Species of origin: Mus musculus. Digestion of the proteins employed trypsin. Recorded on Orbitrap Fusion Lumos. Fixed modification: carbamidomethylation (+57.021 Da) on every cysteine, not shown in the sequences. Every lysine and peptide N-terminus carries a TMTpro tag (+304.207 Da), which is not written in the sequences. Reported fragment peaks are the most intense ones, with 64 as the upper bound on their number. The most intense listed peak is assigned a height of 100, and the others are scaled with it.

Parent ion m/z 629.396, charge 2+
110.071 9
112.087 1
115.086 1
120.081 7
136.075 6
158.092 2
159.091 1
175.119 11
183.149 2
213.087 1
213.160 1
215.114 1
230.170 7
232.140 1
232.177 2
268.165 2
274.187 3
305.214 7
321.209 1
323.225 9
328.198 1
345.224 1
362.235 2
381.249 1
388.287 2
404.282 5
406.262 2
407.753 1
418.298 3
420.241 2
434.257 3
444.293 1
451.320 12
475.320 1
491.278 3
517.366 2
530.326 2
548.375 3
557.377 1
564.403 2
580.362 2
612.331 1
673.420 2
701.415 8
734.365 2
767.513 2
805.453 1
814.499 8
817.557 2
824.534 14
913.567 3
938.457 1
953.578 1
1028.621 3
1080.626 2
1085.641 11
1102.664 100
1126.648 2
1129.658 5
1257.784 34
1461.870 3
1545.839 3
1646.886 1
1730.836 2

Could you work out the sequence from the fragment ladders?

Neutral mass 1256.777 Da (precursor m/z 629.396, 2+).

Beginning at water plus a proton (19.018), read the y ions from the C-terminus:
y1 175.119: +156.101 = R
y2 232.140: +57.021 = G
y3 345.224: +113.084 = L/I
y4 444.293: +99.069 = V
y5 557.377: +113.084 = L/I
y7 767.513: +210.136 = a gap that could be L/I + P
y8 824.534: +57.021 = G
The gap from the last y ion to the whole peptide (MH+) is 433.25, which corresponds to E with the terminal +304.21

b series, read from the N-terminus, beginning at a proton (1.007):
b1 434.257: +433.250 = E with the terminal +304.21
b2 491.278: +57.021 = G
b4 701.415: +210.137 = a gap that could be L/I + P
b5 814.499: +113.084 = L/I
b6 913.567: +99.068 = V
From the last b ion to the whole peptide (MH+, less water): 326.21 = an open gap

Putting the steps together: EG[gap 210.137]LVLGR. This is not a full sequence. I and L are not distinguished.

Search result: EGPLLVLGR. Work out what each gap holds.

210.137 = PL (calculated 210.137)
The whole peptide comes to 1256.778 Da, against 1256.777 measured.

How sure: 0.99
Assigned peaks:
ion	m/z
y1	175.119
y2	232.140
y3	345.224
y4	444.293
y5	557.377
y7	767.513
y8	824.534
b1	434.257
b2	491.278
b4	701.415
b5	814.499
b6	913.567
y1-NH3	158.092
y2-NH3	215.114
y3-NH3	328.198
a1	406.262
a4	673.420
prec	1257.784
Imm-R-NH3	112.087
cleaved tag	305.214